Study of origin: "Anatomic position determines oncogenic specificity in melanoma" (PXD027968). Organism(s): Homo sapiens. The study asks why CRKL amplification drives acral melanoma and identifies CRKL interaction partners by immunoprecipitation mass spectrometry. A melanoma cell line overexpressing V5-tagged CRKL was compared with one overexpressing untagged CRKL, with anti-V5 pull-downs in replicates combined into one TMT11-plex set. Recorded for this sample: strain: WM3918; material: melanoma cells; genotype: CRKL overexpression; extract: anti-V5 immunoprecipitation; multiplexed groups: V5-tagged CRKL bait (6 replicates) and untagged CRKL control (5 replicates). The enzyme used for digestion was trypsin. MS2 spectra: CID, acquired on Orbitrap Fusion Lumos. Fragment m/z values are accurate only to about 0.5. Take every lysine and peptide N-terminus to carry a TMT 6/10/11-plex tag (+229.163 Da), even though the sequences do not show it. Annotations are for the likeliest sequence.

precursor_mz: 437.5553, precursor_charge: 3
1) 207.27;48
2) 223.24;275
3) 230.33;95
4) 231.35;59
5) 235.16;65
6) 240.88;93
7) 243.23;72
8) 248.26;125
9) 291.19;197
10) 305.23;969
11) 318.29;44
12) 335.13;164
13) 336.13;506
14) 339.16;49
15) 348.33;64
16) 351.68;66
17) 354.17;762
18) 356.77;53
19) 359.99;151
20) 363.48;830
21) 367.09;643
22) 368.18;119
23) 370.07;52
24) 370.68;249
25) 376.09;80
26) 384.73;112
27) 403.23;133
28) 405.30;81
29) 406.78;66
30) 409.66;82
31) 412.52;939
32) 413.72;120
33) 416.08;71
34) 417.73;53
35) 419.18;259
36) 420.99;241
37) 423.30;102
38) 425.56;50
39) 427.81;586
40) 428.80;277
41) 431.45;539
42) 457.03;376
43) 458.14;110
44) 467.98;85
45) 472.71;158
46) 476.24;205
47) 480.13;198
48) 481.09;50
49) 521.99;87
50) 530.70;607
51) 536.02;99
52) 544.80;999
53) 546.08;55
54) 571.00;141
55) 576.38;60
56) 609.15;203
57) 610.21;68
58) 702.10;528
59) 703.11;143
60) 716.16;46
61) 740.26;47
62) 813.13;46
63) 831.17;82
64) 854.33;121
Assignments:
  359.99 y(3)
  457.03 y(4)
  571.00 y(5)
  702.10 y(6)
  351.68 y(6)(2+)
  831.17 y(7)
  416.08 y(7)(2+)
  472.71 y(8)(2+)
  367.09 b(1)
  480.13 b(2)
  609.15 b(3)
  305.23 b(3)(2+)
  740.26 b(4)
  370.68 b(4)(2+)
  854.33 b(5)
  427.81 b(5)(2+)
  476.24 b(6)(2+)
  544.80 b(7)(2+)
  363.48 b(7)(3+)
  412.52 b(8)(3+)
  813.13 y(7)-H2O
  339.16 a(1)
  431.45 parent-H2O(3+)
  368.18 b(1) 13C
  458.14 y(4) 13C
  481.09 b(2) 13C
  610.21 b(3) 13C
  703.11 y(6) 13C
Top hit: HLEMNPHFG 0.99
Chemical formula: C56[13C]4H88N15[15N]O15S; Calculated mass: 1309.6440 Da; Precursor error: +0.0 ppm; Matched intensity: 62%; Backbone bonds with an ion: 8 of 8; Observed mass: 1309.644 Da; Peptide ends: one end was not made by the enzyme